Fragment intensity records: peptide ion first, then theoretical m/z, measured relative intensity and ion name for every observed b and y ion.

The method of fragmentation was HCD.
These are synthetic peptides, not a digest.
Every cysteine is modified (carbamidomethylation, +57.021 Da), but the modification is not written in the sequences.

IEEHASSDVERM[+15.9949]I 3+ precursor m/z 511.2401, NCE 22
#1 132.102 8 = y1+
#2 243.134 19 = b2+
#3 332.178 23 = y5++
#4 334.156 12 = b6++
#5 377.672 8 = b7++
#6 389.692 4 = y6++
#7 433.208 4 = y7++
#8 435.185 58 = b8++
#9 435.238 23 = y3+
#10 484.720 19 = b9++
#11 509.235 4 = b4+
#12 549.241 8 = b10++
#13 564.281 100 = y4+
#14 580.273 4 = b5+
#15 580.772 8 = y10++
#16 645.293 46 = y11++
#17 663.349 27 = y5+
#18 667.305 8 = b6+
#19 700.809 65 = b12++
#20 709.814 92 = y12++
#21 754.337 4 = b7+
#22 778.376 12 = y6+
#23 865.408 8 = y7+
#24 869.364 54 = b8+
#25 968.432 8 = b9+

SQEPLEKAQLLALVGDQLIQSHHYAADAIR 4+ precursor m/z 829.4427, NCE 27
#1 175.119 3 = y1+
#2 216.098 28 = b2+
#3 345.140 22 = b3+
#4 359.240 9 = y3+
#5 506.259 5 = b9++
#6 545.304 2 = y5+
#7 555.277 2 = b5+
#8 562.801 14 = b10++
#9 570.781 2 = y10++
#10 598.968 2 = y16+++
#11 616.341 3 = y6+
#12 619.343 14 = b11++
#13 631.990 8 = y17+++
#14 634.810 4 = y11++
#15 654.862 38 = b12++
#16 669.685 6 = y18+++
#17 684.320 8 = b6+
#18 691.352 10 = y12++
#19 693.364 2 = y19+++
#20 711.404 14 = b13++
#21 731.059 2 = y20+++
#22 747.894 6 = y13++
#23 760.938 3 = b14++
#24 779.405 5 = y7+
#25 811.924 9 = y14++
#26 812.415 9 = b7+
#27 869.437 17 = y15++
#28 877.817 2 = y24+++
#29 883.452 2 = b8+
#30 897.948 100 = y16++
#31 916.464 5 = y8+
#32 947.482 48 = y17++
#33 990.877 21 = y27+++
#34 1004.024 23 = y18++
#35 1011.511 5 = b9+
#36 1033.891 5 = y28+++
#37 1039.542 24 = y19++
#38 1053.522 2 = y9+
#39 1096.085 6 = y20++
#40 1124.595 6 = b10+
#41 1140.554 3 = y10+
#42 1152.627 2 = y21++
#43 1237.679 2 = b11+
#44 1252.174 1 = y23++
#45 1268.613 3 = y11+
#46 1308.716 4 = b12+
#47 1381.697 1 = y12+
#48 1421.800 2 = b13+

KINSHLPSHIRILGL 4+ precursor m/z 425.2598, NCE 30
#1 132.102 71 = y1+
#2 189.123 53 = y2+
#3 242.186 3 = b2+
#4 290.664 31 = b5++
#5 302.207 4 = y3+
#6 338.854 6 = b9+++
#7 342.742 1 = y6++
#8 347.206 14 = b6++
#9 356.229 2 = b3+
#10 411.271 32 = y7++
#11 419.259 9 = y11+++
#12 428.583 27 = b11+++
#13 439.248 5 = b8++
#14 443.261 4 = b4+
#15 448.270 8 = y12+++
#16 454.787 13 = y8++
#17 466.277 21 = b12+++
#18 486.284 22 = y13+++
#19 503.314 100 = y9++
#20 503.972 25 = b13+++
#21 507.778 13 = b9++
#22 522.979 72 = b14+++
#23 523.979 39 = y14+++
#24 559.856 31 = y10++
#25 571.393 47 = y5+
#26 580.320 53 = b5+
#27 628.385 4 = y11++
#28 642.370 6 = b11++
#29 671.901 6 = y12++
#30 684.477 39 = y6+
#31 693.404 14 = b6+
#32 698.912 5 = b12++
#33 728.923 10 = y13++
#34 821.536 6 = y7+
#35 877.489 1 = b8+
#36 908.568 7 = y8+
#37 1005.620 10 = y9+

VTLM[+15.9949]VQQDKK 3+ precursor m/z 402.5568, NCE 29
#1 138.108 5 = y2++
#2 147.113 35 = y1+
#3 201.123 39 = b2+
#4 275.208 72 = y2+
#5 314.207 4 = b3+
#6 373.214 9 = y6++
#7 390.235 19 = y3+
#8 446.731 83 = y7++
#9 461.243 17 = b4+
#10 503.273 86 = y8++
#11 518.293 31 = y4+
#12 553.797 100 = y9++
#13 646.352 43 = y5+
#14 745.420 91 = y6+
#15 892.456 69 = y7+

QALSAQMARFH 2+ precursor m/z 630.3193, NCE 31
#1 156.077 100 = y1+
#2 200.103 18 = b2+
#3 303.145 13 = y2+
#4 313.187 37 = b3+
#5 400.219 5 = b4+
#6 430.713 7 = y7++
#7 459.246 5 = y3+
#8 471.256 4 = b5+
#9 474.229 7 = y8++
#10 530.283 12 = y4+
#11 530.771 7 = y9++
#12 552.785 8 = b10++
#13 566.290 7 = y10++
#14 661.324 15 = y5+
#15 789.382 20 = y6+
#16 860.420 18 = y7+
#17 947.452 33 = y8+
#18 957.493 5 = b9+
#19 1060.536 17 = y9+

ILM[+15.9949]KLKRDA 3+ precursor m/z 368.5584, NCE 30
#1 227.175 3 = b2+
#2 361.183 10 = y3+
#3 365.732 19 = y6++
#4 439.250 62 = y7++
#5 489.278 26 = y4+
#6 495.792 100 = y8++
#7 502.306 3 = b4+
#8 602.362 38 = y5+
#9 730.457 42 = y6+
#10 877.492 2 = y7+

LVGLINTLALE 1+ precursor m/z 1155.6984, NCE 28
#1 148.060 2 = y1+
#2 213.160 9 = b2+
#3 261.145 8 = y2+
#4 270.181 41 = b3+
#5 332.182 7 = y3+
#6 383.265 100 = b4+
#7 445.266 8 = y4+
#8 496.349 54 = b5+
#9 546.313 5 = y5+
#10 610.392 23 = b6+
#11 660.356 14 = y6+
#12 711.440 66 = b7+
#13 773.440 4 = y7+
#14 824.524 30 = b8+
#15 895.561 52 = b9+
#16 943.546 2 = y9+
#17 1008.645 14 = b10+